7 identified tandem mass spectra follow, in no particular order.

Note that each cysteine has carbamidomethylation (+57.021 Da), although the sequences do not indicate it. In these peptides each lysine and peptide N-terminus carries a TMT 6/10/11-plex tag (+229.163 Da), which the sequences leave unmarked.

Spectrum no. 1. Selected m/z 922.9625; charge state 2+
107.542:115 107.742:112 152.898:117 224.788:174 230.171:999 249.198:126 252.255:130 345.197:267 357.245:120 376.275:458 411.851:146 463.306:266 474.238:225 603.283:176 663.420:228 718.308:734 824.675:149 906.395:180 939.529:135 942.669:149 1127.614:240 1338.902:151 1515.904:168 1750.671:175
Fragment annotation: y1+ (376.275), y2+ (463.306), y4+ (663.420), y6+ (939.529), y8+ (1127.614), b1+ (345.197), b2+ (474.238), b3+ (603.283), b4+ (718.308), b6+ (906.395), intact tag (230.171)
Likeliest peptide: DEEDTSFESLSK
P(correct): 0.99
Modifications: only the fixed ones
Calculated mass: 1843.9093 Da
Error: +0.6 ppm
Bond coverage: 8 of 11
Taxon: Homo sapiens
Stretches of unproven order: T5-S6, F7-E8, S9-L10

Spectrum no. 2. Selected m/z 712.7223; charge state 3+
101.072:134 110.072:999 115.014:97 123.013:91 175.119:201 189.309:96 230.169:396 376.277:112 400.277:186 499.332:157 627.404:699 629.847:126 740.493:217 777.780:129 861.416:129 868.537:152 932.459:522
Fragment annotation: y1+ (175.119), y7+ (861.416), y8+ (932.459), b2+ (400.277), b5+ (627.404), b6+ (740.493), b7+ (868.537), b11-NH3++ (629.847), imm Q (101.072), imm H (110.072), intact tag (230.169)
Likeliest peptide: AVVAGIQQAHAEQLANMR
P(correct): 0.90
Modifications: only the fixed ones
Calculated mass: 2135.1472 Da
Error: -1.0 ppm
Bond coverage: 7 of 17
Taxon: Homo sapiens
Stretches of unproven order: A1-V2, V3-G5, Q8-H10, E12-M17

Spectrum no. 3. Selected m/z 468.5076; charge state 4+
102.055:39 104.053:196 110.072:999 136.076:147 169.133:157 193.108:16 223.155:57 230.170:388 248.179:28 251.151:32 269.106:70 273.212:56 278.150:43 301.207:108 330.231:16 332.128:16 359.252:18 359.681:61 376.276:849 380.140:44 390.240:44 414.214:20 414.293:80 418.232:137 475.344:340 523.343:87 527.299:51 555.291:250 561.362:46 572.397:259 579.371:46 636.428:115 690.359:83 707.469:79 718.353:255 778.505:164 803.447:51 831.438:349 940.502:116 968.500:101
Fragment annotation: y1+ (376.276), y2+ (475.344), y3+ (572.397), b2+ (418.232), b3+ (555.291), b3++ (278.150), b4+ (718.353), b4++ (359.681), b5+ (831.438), b6+ (968.500), y1-NH3+ (359.252), a2+ (390.240), a3+ (527.299), a4+ (690.359), a5+ (803.447), a6+ (940.502), int(LH-CO) (223.155), int(LH) (251.151), int(MH) (269.106), int(MEA) (332.128), int(HYL) (414.214), imm E (102.055), imm M (104.053), imm H (110.072), imm Y (136.076), intact tag (230.170)
Likeliest peptide: GMHYLHMEAPVK
P(correct): 0.99
Modifications: only the fixed ones
Calculated mass: 1869.9999 Da
Error: +0.7 ppm
Bond coverage: 8 of 11
Taxon: Homo sapiens
Stretches of unproven order: G1-M2, M7-A9

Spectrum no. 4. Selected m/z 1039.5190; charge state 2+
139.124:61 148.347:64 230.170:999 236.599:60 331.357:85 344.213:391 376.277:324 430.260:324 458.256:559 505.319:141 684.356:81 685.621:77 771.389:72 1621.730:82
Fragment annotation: y1+ (376.277), y2+ (505.319), b1+ (344.213), b2+ (458.256), b4+ (684.356), b5+ (771.389), a2+ (430.260), intact tag (230.170)
Likeliest peptide: NNPESVEENTTEEK
P(correct): 0.90
Modifications: only the fixed ones
Calculated mass: 2077.0217 Da
Error: +0.8 ppm
Bond coverage: 6 of 13
Taxon: Homo sapiens
Stretches of unproven order: P3-E4, V6-E12

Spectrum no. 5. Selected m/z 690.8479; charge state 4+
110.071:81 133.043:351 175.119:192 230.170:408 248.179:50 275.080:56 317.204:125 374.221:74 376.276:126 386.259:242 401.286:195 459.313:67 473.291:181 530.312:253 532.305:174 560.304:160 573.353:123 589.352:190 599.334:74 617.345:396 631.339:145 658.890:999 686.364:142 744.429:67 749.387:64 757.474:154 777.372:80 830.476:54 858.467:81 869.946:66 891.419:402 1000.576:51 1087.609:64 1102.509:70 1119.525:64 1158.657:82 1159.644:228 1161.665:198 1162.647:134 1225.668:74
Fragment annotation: y1+ (175.119), y3+ (401.286), b2+ (386.259), b3+ (473.291), b4+ (530.312), b5+ (617.345), b6+ (777.372), b7+ (891.419), b9+ (1119.525), b5-H2O+ (599.334), b9-NH3+ (1102.509), a5+ (589.352), imm C(cam) (133.043), intact tag (230.170)
Likeliest peptide: GVSGSCNIDVVCPEGDGRRDIIR
P(correct): 0.90
Modifications: only the fixed ones
Calculated mass: 2759.3646 Da
Error: -0.8 ppm
Bond coverage: 9 of 22
Taxon: Achromobacter lyticus
Stretches of unproven order: G1-V2, I8-D9, V10-D20

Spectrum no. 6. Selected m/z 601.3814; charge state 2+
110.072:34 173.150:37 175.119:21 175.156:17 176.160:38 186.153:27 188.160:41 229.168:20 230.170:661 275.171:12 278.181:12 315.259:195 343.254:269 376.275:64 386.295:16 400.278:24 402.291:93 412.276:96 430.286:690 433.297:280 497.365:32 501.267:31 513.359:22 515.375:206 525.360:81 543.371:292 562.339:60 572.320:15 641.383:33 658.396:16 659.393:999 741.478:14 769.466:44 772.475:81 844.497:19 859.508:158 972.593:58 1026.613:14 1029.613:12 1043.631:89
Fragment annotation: y1+ (376.275), y2+ (433.297), y3+ (562.339), y4+ (659.393), y5+ (772.475), y6+ (859.508), b1+ (343.254), b2+ (430.286), b3+ (543.371), b5+ (769.466), y4-H2O+ (641.383), b2-H2O+ (412.276), b3-H2O+ (525.360), a1+ (315.259), a2+ (402.291), a3+ (515.375), intact tag (230.170)
Likeliest peptide: LSIPEGK
P(correct): 0.99
Modifications: only the fixed ones
Calculated mass: 1200.7484 Da
Error: -0.1 ppm
Bond coverage: 6 of 6
Taxon: Homo sapiens
Stretches of unproven order: none

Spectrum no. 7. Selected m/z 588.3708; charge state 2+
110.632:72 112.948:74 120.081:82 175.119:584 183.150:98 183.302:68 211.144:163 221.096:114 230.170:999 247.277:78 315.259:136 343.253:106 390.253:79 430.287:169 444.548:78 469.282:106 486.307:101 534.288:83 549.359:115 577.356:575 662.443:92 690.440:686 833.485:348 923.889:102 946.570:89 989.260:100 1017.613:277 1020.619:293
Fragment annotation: y1+ (175.119), y4+ (486.307), y7+ (833.485), b1+ (343.253), b2+ (430.287), b3+ (577.356), b4+ (690.440), y4-NH3+ (469.282), a1+ (315.259), a3+ (549.359), a4+ (662.443), int(LP-CO) (183.150), int(LP) (211.144), imm F (120.081), intact tag (230.170)
Likeliest peptide: ISFLPLTR
P(correct): 0.95
Modifications: only the fixed ones
Calculated mass: 1174.7277 Da
Error: -0.5 ppm
Bond coverage: 5 of 7
Taxon: Homo sapiens
Stretches of unproven order: P5-T7

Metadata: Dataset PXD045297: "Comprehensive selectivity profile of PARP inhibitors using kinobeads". The sample was obtained from Homo sapiens. Kinobeads competition pull-down with PARP inhibitors (olaparib, talazoparib, niraparib) in a lysate mix of human cell lines and placenta, in a 9-point dose-response with TMT quantification. The aim is to find kinase off-targets of each inhibitor. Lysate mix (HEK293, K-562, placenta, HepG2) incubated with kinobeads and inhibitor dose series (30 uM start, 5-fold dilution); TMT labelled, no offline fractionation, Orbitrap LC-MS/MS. The digesting enzyme was trypsin.